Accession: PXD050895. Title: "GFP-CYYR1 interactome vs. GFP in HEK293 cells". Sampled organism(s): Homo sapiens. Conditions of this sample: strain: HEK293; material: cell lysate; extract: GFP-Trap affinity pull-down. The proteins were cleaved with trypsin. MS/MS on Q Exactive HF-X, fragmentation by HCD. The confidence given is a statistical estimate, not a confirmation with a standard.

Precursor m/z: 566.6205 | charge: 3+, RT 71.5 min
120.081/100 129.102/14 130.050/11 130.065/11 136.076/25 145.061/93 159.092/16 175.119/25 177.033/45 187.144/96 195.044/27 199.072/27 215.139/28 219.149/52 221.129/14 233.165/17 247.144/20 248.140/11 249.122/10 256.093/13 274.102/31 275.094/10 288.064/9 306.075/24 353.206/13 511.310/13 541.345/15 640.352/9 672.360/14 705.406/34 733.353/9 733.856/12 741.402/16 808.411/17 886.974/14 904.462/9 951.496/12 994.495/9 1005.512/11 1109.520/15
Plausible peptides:
- TIQFVDWCPTGFKVG (prob. 0.65)
Peaks accounted for:
mz,ion
120.081,imm F
159.092,imm W
187.144,a(2)
215.139,b(2)
353.206,y(7) 2+
705.406,y(7)
733.353,y(13)-H2O 2+
733.856,y(13)-NH3 2+
808.411,y(8)
994.495,y(9)
1109.520,y(10)